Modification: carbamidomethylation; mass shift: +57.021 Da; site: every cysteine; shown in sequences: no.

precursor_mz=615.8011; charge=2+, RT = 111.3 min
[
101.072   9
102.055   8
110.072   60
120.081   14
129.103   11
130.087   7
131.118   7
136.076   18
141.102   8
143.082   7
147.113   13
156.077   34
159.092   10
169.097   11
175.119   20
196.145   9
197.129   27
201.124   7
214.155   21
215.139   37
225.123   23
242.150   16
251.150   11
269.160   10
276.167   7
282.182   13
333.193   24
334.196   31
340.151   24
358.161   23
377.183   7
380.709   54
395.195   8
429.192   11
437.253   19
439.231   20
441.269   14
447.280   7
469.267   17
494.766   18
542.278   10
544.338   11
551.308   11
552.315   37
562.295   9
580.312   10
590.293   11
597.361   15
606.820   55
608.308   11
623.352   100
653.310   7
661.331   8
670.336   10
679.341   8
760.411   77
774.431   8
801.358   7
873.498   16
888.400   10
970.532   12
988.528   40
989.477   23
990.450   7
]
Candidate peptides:
#1 QLTSMQLCLH [fairly high]
Modifications: only the fixed ones; Elemental formula: C51H87N15O16S2; Calculated mass: 1229.5897 Da; Error: -1.6 ppm; Bond coverage: 7 of 9; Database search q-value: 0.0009; Protein: Vav guanine nucleotide exchange factor 1 (LOC107050724, A0A8V0XJF3); Taxon: Gallus gallus; Termini: one end was not made by the enzyme; Order not fixed by the main ion series: Q1-L2, S4-M5
Fragment matches: a1 101.072, H immonium 110.072, y1 156.077, a2 214.155, b2-NH3 225.123, b2 242.150, y2-H2O 251.150, y2 269.160, y3 429.192, y4 542.278, y5-NH3 653.310, y5 670.336, y7 888.400

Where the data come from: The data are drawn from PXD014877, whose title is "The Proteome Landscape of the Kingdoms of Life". Recorded for this sample: organism: Gallus gallus; fraction: high-pH fraction 7. Protein digestion was performed with trypsin. MS/MS on Q Exactive, fragmentation by HCD.